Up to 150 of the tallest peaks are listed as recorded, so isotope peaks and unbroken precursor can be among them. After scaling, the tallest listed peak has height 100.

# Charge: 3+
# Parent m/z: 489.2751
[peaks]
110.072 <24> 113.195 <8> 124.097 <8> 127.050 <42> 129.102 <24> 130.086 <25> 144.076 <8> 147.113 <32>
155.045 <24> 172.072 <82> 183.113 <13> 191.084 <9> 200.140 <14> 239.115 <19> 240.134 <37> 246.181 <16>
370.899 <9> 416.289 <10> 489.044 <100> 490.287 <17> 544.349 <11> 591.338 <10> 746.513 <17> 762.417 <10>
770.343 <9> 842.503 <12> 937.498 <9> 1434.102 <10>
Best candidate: GNITTHANIQGLVK (very high)
PTMs: none
Calculated monoisotopic mass: 1464.8049 Da
Explained intensity: 49%
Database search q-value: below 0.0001
Neutral mass: 1464.803 Da
Order taken from the database: G1-N2, T4-H6, A7-I9, G11-L12
Identified fragments:
  110.072 immonium H
  129.102 y(1)-H2O+
  130.086 y(1)-NH3+
  144.076 a(2)+
  147.113 y(1)+
  155.045 b(2)-NH3+
  172.072 b(2)+
  239.115 int(TH)
  246.181 y(2)+
  416.289 y(4)+
  544.349 y(5)+
  591.338 y(11)++
  842.503 y(8)+

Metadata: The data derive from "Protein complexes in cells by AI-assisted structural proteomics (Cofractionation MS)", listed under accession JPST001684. Organism of origin: Bacillus subtilis subsp. subtilis str. 168. Conditions of this sample: strain: 168. Protease for the digest: trypsin. Which instrument? Q Exactive.